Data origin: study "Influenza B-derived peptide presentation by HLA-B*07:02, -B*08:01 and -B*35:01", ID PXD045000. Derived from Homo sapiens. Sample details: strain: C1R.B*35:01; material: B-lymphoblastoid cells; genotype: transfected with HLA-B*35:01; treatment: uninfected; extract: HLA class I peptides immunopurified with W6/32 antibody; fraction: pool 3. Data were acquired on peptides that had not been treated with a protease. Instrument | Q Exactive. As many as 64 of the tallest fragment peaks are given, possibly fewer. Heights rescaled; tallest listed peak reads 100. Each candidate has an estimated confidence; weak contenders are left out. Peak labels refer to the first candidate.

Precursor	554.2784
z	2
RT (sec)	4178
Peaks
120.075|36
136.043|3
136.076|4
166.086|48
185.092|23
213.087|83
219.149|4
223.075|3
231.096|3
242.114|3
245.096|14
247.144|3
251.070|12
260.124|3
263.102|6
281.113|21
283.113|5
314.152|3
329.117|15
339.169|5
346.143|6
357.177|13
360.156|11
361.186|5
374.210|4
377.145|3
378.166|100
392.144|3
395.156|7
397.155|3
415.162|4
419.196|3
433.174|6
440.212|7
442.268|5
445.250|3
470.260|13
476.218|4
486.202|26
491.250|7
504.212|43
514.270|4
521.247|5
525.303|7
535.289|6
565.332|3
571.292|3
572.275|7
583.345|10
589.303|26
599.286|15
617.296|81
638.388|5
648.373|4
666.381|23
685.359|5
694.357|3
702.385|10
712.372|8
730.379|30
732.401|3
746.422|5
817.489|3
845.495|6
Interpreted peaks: y1 at 166.086 | y2 at 281.113 | y3 at 378.166 | y4 at 491.250 | b2 at 245.096 | b3 at 346.143 | b4 at 433.174 | b5 at 504.212 | b6 at 617.296 | b7 at 730.379 | y2-18 at 263.102 | y3-18 at 360.156 | b4-18 at 415.162 | b5-64 at 440.212 | b5-18 at 486.202 | b6-18 at 599.286 | b7-64 at 666.381 | b7-18 at 712.372 | a5 at 476.218 | a6 at 589.303 | a7 at 702.385 | internal PD-28 at 185.092 | internal PD at 213.087 | internal TSA-18 at 242.114 | internal TSA at 260.124 | internal PTSA at 357.177 | internal PTSAI at 470.260 | internal PTSAIL at 583.345
Proposed peptides:
1. M[Oxidation]PTSAILPDF | secure, 99%
PTMs: oxidation on M1; Elemental formula: C50H78N10O16S; Monoisotopic mass: 1106.5318 Da; Precursor mass error: +9.4 ppm; Share of listed intensity explained: 76%; Organism: Homo sapiens; Measured neutral mass: 1106.542 Da; Residues whose order the peaks leave open: M1-P2